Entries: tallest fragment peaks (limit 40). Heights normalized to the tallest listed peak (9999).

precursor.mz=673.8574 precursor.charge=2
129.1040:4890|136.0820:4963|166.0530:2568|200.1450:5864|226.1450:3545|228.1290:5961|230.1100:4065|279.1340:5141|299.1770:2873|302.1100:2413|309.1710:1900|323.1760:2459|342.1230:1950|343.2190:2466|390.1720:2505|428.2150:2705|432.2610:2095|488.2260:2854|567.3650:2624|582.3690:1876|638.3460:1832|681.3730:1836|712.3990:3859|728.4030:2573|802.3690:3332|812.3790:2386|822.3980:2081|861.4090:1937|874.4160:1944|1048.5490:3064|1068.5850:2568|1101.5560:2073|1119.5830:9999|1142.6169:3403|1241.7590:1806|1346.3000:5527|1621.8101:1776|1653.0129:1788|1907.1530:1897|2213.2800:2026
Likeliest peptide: NIAVDKANLEIM(+15.99)
Confidence: 0.90
Formula: C57H99N15O20S
Calculated mass: 1345.6912 Da
Mass error: +6.7 ppm
Protein match: HLA class II histocompatibility antigen, DR alpha chain (HLA-DRA, P01903)
Residues: 87-98
Peaks accounted for:
y10	1119.5830
b2	228.1290
a2	200.1450
y2	279.1340
b7	712.3990
y9	1048.5490
b3	299.1770
ANLE internal	428.2150
y1	166.0530
b10	1068.5850
y3-H2O	390.1720
y10-H2O	1101.5560

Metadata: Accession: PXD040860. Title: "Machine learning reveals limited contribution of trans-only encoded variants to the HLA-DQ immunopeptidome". The sample comes from Homo sapiens. The sample: run type: fraction series; strain: IHW09023; material: HLA-homozygous B lymphoblastoid cells; medium: RPMI with 15% fetal bovine serum and sodium pyruvate; extract: HLA-DQ-bound peptides (SPVL3 antibody affinity eluate); fraction: RP-HPLC fraction 22. The samples were not digested with a protease. Instrument = TripleTOF 5600.